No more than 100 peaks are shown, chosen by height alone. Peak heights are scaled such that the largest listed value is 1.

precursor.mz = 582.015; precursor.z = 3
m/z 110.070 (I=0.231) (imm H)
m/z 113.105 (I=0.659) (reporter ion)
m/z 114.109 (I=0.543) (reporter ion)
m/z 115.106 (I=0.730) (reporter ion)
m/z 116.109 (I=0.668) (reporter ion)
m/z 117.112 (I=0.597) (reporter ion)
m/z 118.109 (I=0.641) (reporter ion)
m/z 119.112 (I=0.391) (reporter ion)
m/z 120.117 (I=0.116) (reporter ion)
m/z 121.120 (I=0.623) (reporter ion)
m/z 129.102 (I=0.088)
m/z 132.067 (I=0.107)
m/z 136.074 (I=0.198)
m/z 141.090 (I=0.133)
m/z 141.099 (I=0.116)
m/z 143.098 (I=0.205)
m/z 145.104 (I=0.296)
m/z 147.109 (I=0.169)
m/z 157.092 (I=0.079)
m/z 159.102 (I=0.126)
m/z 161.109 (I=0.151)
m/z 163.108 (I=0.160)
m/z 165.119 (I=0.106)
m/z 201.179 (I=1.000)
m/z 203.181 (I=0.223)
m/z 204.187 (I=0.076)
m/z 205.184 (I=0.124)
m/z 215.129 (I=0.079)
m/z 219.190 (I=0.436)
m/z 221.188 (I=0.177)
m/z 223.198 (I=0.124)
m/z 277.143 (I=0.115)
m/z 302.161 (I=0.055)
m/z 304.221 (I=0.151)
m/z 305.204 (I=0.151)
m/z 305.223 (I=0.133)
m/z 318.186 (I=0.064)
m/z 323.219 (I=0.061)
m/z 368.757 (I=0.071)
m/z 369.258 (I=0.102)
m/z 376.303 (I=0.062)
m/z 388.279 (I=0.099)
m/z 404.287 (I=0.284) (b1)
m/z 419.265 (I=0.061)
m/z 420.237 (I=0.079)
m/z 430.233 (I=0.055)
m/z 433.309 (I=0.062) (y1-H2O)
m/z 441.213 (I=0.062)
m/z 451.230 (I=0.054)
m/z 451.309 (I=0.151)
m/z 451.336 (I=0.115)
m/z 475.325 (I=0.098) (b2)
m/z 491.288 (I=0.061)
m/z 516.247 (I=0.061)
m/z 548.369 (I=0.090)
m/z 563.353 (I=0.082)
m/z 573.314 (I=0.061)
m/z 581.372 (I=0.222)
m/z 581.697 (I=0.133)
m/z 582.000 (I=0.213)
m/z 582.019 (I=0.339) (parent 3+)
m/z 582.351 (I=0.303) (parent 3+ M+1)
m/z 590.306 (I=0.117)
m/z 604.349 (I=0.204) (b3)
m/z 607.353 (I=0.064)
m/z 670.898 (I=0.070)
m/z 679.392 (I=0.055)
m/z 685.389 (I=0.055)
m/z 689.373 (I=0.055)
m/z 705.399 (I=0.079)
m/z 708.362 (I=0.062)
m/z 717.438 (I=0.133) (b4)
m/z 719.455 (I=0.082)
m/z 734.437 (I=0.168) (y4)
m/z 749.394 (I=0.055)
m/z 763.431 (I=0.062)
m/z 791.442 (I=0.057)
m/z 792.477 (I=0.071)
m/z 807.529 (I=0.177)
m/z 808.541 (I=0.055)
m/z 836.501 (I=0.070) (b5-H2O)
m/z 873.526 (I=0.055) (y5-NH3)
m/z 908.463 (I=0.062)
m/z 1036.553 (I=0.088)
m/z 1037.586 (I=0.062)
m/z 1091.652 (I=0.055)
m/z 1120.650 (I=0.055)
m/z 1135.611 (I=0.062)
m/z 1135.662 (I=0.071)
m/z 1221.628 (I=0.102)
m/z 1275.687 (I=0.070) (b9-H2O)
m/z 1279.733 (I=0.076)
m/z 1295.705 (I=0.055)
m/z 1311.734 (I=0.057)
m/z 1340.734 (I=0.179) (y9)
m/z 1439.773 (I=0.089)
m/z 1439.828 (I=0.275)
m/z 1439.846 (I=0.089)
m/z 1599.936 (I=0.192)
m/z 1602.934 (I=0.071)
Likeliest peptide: (+304.21)-VAEIHRPGEK(+304.21)
Chance of being right: 0.99
Modifications: an iTRAQ 8-plex tag on the N-terminus and an iTRAQ 8-plex tag on K10
Elemental formula: C63[13C]14H130N22[15N]2O21
Calculated monoisotopic mass: 1743.0253 Da
Source protein: Succinate dehydrogenase [ubiquinone] flavoprotein subunit, mitochondrial (Ahy_Scaffold1g106774, A0A444WS36)
Precursor neutral mass: 1743.023 Da
Order not shown by the fragments: H5-R6, P7-K10

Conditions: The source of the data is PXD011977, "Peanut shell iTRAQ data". The analysed material came from Arachis hypogaea. Protease used: trypsin. The experiment used TripleTOF 5600 as its mass spectrometer.